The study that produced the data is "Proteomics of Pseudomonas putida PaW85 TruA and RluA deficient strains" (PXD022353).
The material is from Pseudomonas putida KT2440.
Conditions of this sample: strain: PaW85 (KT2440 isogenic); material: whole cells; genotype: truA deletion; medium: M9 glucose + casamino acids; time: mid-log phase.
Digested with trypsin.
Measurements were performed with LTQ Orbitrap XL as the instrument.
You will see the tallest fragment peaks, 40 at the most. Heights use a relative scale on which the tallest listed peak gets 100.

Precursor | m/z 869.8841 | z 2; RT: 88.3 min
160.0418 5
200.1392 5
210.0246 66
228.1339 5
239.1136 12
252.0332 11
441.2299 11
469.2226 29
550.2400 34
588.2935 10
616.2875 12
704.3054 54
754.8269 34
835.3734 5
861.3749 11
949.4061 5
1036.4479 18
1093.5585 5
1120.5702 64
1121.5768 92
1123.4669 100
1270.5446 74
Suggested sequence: MVTHFSSNGLDSAC[Carbamidomethyl]GR, almost certain, 99%
Mods: carbamidomethylation on C14
Molecular formula: C70H111N23O25S2
Precursor error: -1.5 ppm
Explained intensity: 62%
Bond coverage: 8 of 15
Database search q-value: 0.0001
Residues whose order the peaks leave open: M1-V2, G9-D11, S12-R16
Interpreted peaks: 239.1136 internal TH, 441.2299 a4, 469.2226 b4, 550.2400 y5, 588.2935 a5, 616.2875 b5, 704.3054 y13++, 754.8269 y14++, 835.3734 y8, 861.3749 prec-NH3++, 949.4061 y9, 1036.4479 y10, 1123.4669 y11, 1270.5446 y12